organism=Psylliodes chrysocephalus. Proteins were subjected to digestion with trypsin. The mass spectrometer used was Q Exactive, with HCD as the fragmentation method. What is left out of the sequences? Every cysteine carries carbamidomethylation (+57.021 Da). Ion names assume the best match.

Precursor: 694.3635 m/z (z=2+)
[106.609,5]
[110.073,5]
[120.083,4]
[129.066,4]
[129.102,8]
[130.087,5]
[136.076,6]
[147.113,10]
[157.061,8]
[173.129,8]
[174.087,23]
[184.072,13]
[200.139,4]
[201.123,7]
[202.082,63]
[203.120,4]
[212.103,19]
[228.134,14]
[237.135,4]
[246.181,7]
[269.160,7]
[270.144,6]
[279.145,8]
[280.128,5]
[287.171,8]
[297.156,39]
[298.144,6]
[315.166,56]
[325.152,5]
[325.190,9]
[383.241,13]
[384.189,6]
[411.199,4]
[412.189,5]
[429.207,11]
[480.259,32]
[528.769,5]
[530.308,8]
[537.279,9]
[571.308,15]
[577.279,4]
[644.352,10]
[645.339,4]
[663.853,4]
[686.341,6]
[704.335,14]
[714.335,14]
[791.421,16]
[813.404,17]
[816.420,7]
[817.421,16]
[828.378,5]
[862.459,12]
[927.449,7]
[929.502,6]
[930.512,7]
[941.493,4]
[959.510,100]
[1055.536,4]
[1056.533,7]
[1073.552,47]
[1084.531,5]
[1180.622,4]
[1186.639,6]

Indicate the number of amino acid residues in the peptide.
Number of residues: 12.

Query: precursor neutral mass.
With 1.00728 as the proton mass, (m/z − 1.00728) × 2 = 1386.712 Da.

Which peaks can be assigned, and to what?
147.11 y1 +K, 246.18 y2 +V, 383.24 y3 +H, 530.31 y4 +F, 644.35 y5 +N, 791.42 y6 +F, 862.46 y7 +A, 959.51 y8 +P, 480.26 y8++, 1073.55 y9 +N, 537.28 y9++, 1186.64 y10 +I, 202.08 b2 +NS, 315.17 b3 +I, 429.21 b4 +N, 129.10 y1-H2O, 130.09 y1-NH3, 1056.53 y9-NH3, 528.77 y9-NH3++, 184.07 b2-H2O, 297.16 b3-H2O, 298.14 b3-NH3, 411.20 b4-H2O, 174.09 a2, 287.17 a3, 173.13 internal-SI-CO, 200.14 internal-IN-CO, 201.12 internal-SI, 212.10 internal-NP, 228.13 internal-IN, 237.14 internal-HV, 577.28 internal-PAFNF, 714.34 internal-PAFNFH, 110.07 Imm-H, 120.08 Imm-F

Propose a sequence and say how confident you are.
1. NSINPAFNFHVK (fairly high, 90%)

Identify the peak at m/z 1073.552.
Peak m/z 1073.552 -> y9: the last 9 residues (NPAFNFHVK), charge 1+.

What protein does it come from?
Apolipophorin (PSYICH_LOCUS3168, A0A9P0CET2), residues 1188 to 1199.

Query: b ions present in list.
b2, b3 and b4.